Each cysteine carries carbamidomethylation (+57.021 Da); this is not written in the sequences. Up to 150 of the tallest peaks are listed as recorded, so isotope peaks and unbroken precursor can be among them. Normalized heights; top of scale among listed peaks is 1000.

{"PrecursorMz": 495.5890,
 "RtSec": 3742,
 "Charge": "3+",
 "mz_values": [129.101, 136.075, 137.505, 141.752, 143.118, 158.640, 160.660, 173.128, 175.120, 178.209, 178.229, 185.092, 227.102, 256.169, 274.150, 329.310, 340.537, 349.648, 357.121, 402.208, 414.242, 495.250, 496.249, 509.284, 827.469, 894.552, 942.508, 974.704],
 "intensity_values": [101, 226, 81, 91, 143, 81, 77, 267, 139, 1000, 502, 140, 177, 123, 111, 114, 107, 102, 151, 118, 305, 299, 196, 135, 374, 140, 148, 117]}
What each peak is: [(175.12, "y1 +R"), (827.47, "y6"), (414.24, "y6²⁺"), (942.51, "y7 +D"), (185.09, "b2 +[Acetyl]-AA"), (256.17, "a3")]
Rank 1: [Acetyl]-AAVQMDPELAK[GG]R
Estimated confidence: probable, 90%
Modifications: acetylation on the N-terminus and a diglycine remnant of ubiquitin on K11; Formula: C62H105N19O21S; Theoretical neutral mass: 1483.7453 Da; Precursor error: -0.1 ppm; Explained intensity: 22%; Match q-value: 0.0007; From protein: Protein AAR2 homolog (AAR2, Q9Y312); Residues: 2-13; Organism: Homo sapiens; Order not shown by the fragments: A1-A2, V3-M5, P7-K11

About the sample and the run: Sample species: Homo sapiens. Recorded for this sample: strain: HEK293T; material: cells; extract: K-ε-GG ubiquitin remnant peptide enrichment. The peptides result from digestion with trypsin. How were the spectra acquired? On Orbitrap Fusion Lumos, using HCD.